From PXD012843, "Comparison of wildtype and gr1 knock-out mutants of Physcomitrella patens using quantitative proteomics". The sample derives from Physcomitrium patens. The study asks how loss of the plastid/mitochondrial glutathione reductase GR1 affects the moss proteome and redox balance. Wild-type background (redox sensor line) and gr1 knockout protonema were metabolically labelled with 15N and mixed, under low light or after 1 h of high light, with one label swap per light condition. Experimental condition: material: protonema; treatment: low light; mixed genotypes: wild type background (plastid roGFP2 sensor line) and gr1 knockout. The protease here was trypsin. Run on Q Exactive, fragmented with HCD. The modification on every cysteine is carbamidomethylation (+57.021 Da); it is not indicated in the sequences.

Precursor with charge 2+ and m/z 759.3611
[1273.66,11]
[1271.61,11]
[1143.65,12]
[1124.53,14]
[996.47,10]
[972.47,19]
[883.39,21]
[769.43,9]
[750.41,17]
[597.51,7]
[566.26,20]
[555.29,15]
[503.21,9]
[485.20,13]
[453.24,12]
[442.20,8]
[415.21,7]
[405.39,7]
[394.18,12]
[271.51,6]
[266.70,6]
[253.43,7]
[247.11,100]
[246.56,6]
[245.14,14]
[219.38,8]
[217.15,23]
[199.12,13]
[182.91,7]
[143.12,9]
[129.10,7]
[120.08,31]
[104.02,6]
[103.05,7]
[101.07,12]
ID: HAEIDPYGIQFPM (85%); something unlisted (15%)
Formula: C70H100N16O20S | Theoretical neutral mass: 1516.7021 Da | Intensity explained: 48% | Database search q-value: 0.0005 | Observed mass: 1516.708 Da
Annotated peaks:
  101.07 immonium Q
  120.08 immonium F
  247.11 y2+
  394.18 y3+
  442.20 b8++
  566.26 b5+
  883.39 b8+
  996.47 b9+
  1124.53 b10+
  1271.61 b11+